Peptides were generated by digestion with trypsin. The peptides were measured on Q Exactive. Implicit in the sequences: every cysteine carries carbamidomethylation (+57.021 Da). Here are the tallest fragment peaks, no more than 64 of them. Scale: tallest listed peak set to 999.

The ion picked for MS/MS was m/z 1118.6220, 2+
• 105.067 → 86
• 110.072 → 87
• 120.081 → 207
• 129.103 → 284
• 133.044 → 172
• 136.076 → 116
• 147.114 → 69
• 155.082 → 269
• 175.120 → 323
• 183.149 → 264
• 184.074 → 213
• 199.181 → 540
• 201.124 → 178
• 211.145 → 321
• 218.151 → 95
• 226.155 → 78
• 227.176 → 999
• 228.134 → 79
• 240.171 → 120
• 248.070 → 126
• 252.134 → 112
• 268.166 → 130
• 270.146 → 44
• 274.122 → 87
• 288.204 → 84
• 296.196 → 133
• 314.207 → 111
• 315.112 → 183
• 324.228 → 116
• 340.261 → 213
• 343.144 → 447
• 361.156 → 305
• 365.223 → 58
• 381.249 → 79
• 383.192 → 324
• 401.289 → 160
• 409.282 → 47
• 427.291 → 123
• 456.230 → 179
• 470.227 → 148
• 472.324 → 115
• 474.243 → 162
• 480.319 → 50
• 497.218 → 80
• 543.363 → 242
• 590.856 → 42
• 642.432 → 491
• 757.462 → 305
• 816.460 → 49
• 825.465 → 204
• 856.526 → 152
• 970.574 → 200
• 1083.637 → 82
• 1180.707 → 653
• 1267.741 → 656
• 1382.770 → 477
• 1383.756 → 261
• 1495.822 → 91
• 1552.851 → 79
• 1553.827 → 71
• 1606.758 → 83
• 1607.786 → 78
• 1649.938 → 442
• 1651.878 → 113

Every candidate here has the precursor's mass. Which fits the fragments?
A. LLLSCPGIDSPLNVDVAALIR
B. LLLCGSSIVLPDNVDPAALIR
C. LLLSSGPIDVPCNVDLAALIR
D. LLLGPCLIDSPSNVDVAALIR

Option A: LLLSCPGIDSPLNVDVAALIR.

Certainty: 99%
Ion assignments: 227.176 b2 | 1267.741 y12 | 1180.707 y11 | 199.181 a2 | 642.432 y6 | 1382.770 y13 | 343.144 LSC-H2O internal | 1649.938 y16 | 383.192 PGID internal | 175.120 y1 | 211.145 PL internal | 361.156 LSC internal | 757.462 y7 | 155.082 PG internal | 183.149 PL-CO internal | 543.363 y5 | 340.261 b3 | 825.465 y16 2+ | 970.574 y9 | 315.112 CPG internal | 201.124 LS internal | 133.044 Imm-C(cam) | 474.243 LLSC internal | 401.289 y3 | 856.526 y8 | 470.227 PGIDS internal | 296.196 LLS-H2O internal | 268.166 PGI internal | 248.070 SC internal | 427.291 b4 | 472.324 y4 | 314.207 LLS internal | 288.204 y2 | 1083.637 y10 | 228.134 LN internal | 1552.851 y15 | 816.460 y16-H2O 2+ | 409.282 b4-H2O | 590.856 y11 2+